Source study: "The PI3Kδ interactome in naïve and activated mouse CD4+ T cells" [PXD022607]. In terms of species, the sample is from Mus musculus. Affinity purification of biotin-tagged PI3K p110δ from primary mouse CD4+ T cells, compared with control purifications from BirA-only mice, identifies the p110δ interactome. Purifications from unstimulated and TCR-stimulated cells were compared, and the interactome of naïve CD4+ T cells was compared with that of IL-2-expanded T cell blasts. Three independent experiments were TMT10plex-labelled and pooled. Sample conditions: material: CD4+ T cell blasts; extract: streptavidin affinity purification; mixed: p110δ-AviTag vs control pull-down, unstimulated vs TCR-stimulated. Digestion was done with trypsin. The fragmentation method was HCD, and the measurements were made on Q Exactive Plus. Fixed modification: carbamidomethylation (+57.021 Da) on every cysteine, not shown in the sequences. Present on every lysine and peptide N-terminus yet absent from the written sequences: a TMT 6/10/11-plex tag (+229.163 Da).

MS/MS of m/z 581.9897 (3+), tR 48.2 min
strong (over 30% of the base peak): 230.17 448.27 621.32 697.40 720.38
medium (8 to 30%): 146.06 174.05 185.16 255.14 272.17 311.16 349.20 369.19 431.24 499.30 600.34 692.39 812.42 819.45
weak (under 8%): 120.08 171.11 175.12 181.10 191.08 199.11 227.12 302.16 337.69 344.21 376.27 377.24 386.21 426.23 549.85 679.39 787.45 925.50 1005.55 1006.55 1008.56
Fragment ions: 175.12 [y1] | 272.17 [y2] | 386.21 [y3] | 499.30 [y4] | 600.34 [y5] | 697.40 [y6] | 349.20 [y6^2] | 812.42 [y7] | 925.50 [y8] | 344.21 [b2] | 431.24 [b3] | 621.32 [b4] | 720.38 [b5] | 819.45 [b6] | 255.14 [y2-NH3] | 369.19 [y3-NH3] | 679.39 [y6-H2O] | 692.39 [a5] | 171.11 [internal PT-CO] | 181.10 [internal PT-H2O] | 199.11 [internal PT] | 426.23 [internal PTIN] | 230.17 [tag ion]
Rank 1: GGSW(+3.99)VVIDPTINPR - probable, 90%
Modifications: oxidation to kynurenine on W4 | Calculated monoisotopic mass: 1742.9518 Da | Error: -2.6 ppm | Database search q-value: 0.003 | Protein match: Acetyl-CoA carboxylase 1 (Acaca, Q5SWU9) | Protein positions: 2089-2102 | Measured neutral mass: 1742.947 Da | Residues the ladder does not order: G1-G2